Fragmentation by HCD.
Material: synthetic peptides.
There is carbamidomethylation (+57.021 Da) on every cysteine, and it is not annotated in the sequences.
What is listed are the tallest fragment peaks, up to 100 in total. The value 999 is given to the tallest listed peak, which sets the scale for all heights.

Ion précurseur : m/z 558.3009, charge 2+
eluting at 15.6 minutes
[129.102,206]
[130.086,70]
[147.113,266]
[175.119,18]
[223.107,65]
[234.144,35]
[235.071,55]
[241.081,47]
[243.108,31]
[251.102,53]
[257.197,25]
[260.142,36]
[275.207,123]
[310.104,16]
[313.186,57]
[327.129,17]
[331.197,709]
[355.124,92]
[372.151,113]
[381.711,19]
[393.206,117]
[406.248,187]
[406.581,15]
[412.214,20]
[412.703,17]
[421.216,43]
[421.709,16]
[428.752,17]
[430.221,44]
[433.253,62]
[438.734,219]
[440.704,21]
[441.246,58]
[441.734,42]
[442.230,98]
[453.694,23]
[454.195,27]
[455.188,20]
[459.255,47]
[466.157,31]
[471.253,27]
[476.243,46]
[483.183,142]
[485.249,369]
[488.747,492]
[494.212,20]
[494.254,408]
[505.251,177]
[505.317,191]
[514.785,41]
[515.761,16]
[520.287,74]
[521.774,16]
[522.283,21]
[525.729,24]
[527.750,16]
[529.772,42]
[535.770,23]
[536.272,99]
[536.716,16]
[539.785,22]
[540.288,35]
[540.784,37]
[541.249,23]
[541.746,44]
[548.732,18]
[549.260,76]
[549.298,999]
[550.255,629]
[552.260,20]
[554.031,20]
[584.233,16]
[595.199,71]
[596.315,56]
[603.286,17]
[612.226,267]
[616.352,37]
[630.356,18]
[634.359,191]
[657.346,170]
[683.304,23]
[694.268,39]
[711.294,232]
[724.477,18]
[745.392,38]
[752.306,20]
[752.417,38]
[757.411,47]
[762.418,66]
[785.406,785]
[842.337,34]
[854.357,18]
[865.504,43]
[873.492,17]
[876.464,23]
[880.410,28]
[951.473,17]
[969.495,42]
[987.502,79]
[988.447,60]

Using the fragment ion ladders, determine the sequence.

For the precursor at m/z 558.3009 in charge state 2+, the neutral mass is 1114.587 Da.

From a start of water plus a proton (19.018), the y ions read from the C-terminal end:
y1 147.113: +128.095 = K
y2 234.144: +87.031 = S
y3 331.197: +97.053 = P
y4 459.255: +128.058 = Q
y5 596.315: +137.060 = H
y6 752.417: +156.102 = R
y7 865.504: +113.087 = L/I
Gap from the last y ion to MH+: 250.09 = a gap (could be S + Y, in either order)

Starting from a proton (1.007), the b series reads from the N-terminus:
b2 251.102: +250.095 = a gap (could be S + Y, in either order)
b4 520.287: +269.185 = a gap (could be L/I + R, in either order)
b5 657.346: +137.059 = H
b6 785.406: +128.060 = Q
b8 969.495: +184.089 = a gap (could be P + S, in either order)
What remains between the final b ion and the whole peptide (MH+, less water)? 128.09 = K

Result: [250.095 Da]LRHQPSK, incomplete where a mass is shown. I and L are not distinguished.

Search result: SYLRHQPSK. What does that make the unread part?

SY weighs 250.095, for the gap of 250.095.
The whole peptide comes to 1114.588 Da, against 1114.587 measured.

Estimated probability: 99%
Peaks accounted for: 147.113: y(1) | 234.144: y(2) | 331.197: y(3) | 459.255: y(4) | 596.315: y(5) | 752.417: y(6) | 865.504: y(7) | 433.253: y(7)^2 | 514.785: y(8)^2 | 251.102: b(2) | 520.287: b(4) | 657.346: b(5) | 785.406: b(6) | 393.206: b(6)^2 | 441.734: b(7)^2 | 969.495: b(8) | 485.249: b(8)^2 | 129.102: y(1)-H2O | 130.086: y(1)-NH3 | 313.186: y(3)-H2O | 441.246: y(4)-H2O | 442.230: y(4)-NH3 | 951.473: b(8)-H2O | 476.243: b(8)-H2O^2 | 223.107: a(2) | 757.411: a(6) | 549.298: prec-H2O^2